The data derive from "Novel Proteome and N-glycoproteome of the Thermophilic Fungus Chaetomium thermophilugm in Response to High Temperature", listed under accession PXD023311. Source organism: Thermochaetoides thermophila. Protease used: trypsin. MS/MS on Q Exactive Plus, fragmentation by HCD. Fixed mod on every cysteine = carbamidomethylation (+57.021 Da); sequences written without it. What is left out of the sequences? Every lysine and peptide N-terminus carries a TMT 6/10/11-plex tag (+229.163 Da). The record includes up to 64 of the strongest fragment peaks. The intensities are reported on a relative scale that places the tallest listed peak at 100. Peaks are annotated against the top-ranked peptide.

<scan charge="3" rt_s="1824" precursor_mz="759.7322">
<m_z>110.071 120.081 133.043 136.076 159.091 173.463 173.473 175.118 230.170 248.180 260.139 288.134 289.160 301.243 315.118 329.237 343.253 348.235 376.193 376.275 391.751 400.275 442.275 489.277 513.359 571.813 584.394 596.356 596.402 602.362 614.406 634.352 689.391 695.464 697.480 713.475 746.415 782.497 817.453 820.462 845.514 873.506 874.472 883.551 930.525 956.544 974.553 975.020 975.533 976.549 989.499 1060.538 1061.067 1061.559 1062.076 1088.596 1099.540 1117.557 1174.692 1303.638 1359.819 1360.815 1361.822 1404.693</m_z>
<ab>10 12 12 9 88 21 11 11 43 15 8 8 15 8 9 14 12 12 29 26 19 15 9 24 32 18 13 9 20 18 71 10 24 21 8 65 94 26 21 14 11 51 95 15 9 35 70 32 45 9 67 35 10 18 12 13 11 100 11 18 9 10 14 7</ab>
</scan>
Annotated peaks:
175.118  y_1+ +R
289.160  y_3+ +GG
376.193  y_4+ +S
489.277  y_5+ +I
602.362  y_6+ +L
689.391  y_7+ +S
746.415  y_8+ +G
817.453  y_9+ +A
874.472  y_10+ +G
989.499  y_11+ +D
1060.538  y_12+ +A
1117.557  y_13+ +G
1303.638  y_14+ +W
1404.693  y_15+ +T
400.275  b_2+ +AV
513.359  b_3+ +L
614.406  b_4+ +T
713.475  b_5+ +V
873.506  b_6+ +C
974.553  b_7+ +T
1099.540  y_13-H2O+
695.464  b_5-H2O+
956.544  b_7-H2O+
845.514  a_6+
260.139  internal TW-CO
288.134  internal TW
133.043  immonium C(cam)
159.091  immonium W
230.170  whole tag
First choice: AVLTVCTWGADGAGSLISGGR (prob. 98%)
Modifications: only the fixed ones
Elemental formula: C95[13C]4H162N27[15N]O31S
Monoisotopic mass: 2276.1786 Da
Backbone bonds with an ion: 18 of 20
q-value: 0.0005
Organism: Chaetomium thermophilum
Measured neutral mass: 2276.175 Da
Order not shown by the fragments: A1-V2